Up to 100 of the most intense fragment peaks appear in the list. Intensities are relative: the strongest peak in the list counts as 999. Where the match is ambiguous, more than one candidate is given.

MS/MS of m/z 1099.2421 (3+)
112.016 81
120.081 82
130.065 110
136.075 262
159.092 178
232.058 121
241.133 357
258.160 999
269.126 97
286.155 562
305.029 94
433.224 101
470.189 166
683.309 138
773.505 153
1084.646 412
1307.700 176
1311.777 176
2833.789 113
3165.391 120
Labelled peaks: y6 at 773.505, y9 at 1084.646, y11 at 1311.777, b2 at 286.155, b3 at 433.224, a2 at 258.160, int. PEQD at 470.189, immonium F at 120.081, immonium Y at 136.075, immonium W at 159.092
Proposed peptide: WVFSYPEQDIETVNYLNIPVDRPILFK (confidence 0.60); something unlisted (confidence 0.40)

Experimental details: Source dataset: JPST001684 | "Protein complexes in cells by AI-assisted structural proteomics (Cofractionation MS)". The sample was sourced from Bacillus subtilis subsp. subtilis str. 168. Recorded for this sample: strain: 168. The peptides come from proteins digested with trypsin. Acquired on Q Exactive.